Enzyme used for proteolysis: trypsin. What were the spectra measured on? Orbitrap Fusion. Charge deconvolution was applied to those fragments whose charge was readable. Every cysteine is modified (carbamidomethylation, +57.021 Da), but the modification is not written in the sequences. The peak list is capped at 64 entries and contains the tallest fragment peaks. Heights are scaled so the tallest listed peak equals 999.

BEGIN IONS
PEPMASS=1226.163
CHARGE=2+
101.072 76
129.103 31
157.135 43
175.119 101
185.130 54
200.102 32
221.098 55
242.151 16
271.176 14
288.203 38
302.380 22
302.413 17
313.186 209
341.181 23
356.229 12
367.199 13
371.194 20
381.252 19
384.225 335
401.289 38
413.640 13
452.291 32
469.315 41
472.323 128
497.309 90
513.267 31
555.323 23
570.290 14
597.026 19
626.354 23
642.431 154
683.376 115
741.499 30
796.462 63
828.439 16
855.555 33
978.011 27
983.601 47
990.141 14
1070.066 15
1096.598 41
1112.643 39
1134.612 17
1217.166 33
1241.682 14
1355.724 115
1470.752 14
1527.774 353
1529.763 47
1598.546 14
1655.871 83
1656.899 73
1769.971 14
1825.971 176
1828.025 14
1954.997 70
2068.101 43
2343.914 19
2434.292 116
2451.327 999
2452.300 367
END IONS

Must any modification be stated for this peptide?
No, none.

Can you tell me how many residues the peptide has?
Residue count: 23.

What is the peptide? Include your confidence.
ALQAIEGLKGDNEEQNVGIALLR
Confidence in the match: very high

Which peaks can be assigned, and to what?
immonium Q: 101.07
a2: 157.14
y1: 175.12
b2: 185.13
QA internal: 200.10
LQ internal: 242.15
y2-NH3: 271.18
y2: 288.20
b3: 313.19
a4: 356.23
b4-NH3: 367.20
AIEG internal: 371.19
b4: 384.23
y3: 401.29
a5: 469.32
y4: 472.32
b5: 497.31
b6: 626.35
y6: 642.43
b7: 683.38
y7: 741.50
b8: 796.46
y15(2+): 828.44
y18(2+): 978.01
y9: 983.60
y20(2+): 1070.07
b11: 1096.60
y10: 1112.64
p-H2O(2+): 1217.17
y11: 1241.68
y12: 1355.72
y13: 1470.75
y14: 1527.77
y15: 1655.87
y17: 1825.97
y18: 1955.00
y19: 2068.10
p: 2451.33